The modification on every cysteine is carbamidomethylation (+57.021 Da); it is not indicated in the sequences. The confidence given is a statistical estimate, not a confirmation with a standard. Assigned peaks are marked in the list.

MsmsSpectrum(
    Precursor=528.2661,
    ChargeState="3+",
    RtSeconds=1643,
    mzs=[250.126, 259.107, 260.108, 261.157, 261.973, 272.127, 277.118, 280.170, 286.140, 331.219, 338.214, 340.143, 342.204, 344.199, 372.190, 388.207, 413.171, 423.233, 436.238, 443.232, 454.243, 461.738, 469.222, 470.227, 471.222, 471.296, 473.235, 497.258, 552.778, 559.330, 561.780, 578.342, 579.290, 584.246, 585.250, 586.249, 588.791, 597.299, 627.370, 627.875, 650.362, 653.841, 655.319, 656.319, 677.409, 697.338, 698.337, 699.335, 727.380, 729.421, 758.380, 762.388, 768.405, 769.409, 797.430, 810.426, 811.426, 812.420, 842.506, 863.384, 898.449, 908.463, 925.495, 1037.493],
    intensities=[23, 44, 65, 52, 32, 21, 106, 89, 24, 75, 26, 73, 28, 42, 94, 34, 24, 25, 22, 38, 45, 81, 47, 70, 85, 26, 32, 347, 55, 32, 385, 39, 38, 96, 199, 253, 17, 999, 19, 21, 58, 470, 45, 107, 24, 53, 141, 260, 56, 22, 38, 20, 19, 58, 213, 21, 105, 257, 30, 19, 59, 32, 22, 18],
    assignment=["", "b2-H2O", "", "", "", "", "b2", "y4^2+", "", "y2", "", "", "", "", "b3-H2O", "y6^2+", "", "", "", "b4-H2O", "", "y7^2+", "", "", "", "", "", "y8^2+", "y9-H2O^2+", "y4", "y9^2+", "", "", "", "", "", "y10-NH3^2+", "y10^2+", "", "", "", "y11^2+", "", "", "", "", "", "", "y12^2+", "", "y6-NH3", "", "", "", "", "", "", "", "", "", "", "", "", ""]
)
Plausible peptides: {"EFIAEAFTDVERR": 0.99}
Modified residues: none; Elemental formula: C70H107N19O23; Mass error: -1.4 ppm; Share of listed intensity explained: 50%

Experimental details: Organism of origin: Myxococcus xanthus. Digestion enzyme: trypsin. Measured on Orbitrap Exploris 480 (HCD).